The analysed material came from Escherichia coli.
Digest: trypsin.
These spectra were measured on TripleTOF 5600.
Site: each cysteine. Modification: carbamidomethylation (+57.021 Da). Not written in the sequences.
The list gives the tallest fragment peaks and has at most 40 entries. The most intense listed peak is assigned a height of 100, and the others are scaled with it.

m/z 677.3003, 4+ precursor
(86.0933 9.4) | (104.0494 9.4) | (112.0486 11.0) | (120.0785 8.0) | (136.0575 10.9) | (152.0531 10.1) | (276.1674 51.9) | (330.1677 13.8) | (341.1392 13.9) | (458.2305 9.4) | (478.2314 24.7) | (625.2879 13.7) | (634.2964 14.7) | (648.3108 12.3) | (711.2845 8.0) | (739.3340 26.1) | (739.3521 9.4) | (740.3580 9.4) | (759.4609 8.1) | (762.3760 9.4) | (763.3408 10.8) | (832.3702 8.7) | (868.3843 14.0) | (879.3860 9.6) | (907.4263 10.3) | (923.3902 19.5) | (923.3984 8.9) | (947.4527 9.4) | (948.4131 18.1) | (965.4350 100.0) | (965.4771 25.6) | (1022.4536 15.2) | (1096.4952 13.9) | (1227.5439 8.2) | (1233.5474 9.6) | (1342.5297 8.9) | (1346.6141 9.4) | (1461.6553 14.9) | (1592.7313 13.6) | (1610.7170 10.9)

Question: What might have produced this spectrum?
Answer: DPHGNIECVQTLDMMPENFSDTR (0.99)

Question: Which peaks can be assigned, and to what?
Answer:
276.1674  y2
478.2314  y4
625.2879  y5
739.3340  y6
868.3843  y7
965.4350  y8
1342.5297  y11
634.2964  b6
763.3408  b7
1022.4536  b9
1610.7170  b14
948.4131  y8-NH3
1233.5474  b11-H2O
1346.6141  b12-H2O
1461.6553  b13-H2O
330.1677  int(TLD)
648.3108  int(PHGNIE)
120.0785  imm(F)